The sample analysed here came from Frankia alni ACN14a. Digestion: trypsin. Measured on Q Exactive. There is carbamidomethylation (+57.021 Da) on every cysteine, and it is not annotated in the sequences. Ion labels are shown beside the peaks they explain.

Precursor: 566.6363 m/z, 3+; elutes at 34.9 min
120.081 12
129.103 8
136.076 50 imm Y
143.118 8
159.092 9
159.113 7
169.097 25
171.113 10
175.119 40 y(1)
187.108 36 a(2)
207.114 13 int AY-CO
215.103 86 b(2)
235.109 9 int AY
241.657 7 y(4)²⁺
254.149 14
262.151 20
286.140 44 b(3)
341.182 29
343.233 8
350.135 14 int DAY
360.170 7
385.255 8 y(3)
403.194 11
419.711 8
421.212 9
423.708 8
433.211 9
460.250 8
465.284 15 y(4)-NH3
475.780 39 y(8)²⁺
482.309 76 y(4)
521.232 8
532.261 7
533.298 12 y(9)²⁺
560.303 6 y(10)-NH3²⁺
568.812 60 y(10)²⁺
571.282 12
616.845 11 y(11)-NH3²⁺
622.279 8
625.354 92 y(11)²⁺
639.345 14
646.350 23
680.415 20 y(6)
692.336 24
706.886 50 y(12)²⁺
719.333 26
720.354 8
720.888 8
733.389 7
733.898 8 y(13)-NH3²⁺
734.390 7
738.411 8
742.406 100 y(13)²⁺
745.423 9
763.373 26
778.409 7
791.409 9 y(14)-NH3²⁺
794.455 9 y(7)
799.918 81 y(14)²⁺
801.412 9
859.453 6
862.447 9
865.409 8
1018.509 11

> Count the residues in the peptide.
The peptide is 15 residues long.

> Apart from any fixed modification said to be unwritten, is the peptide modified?
No, none.

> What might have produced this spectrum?
- VDAYLADRNPTPPLR (secure)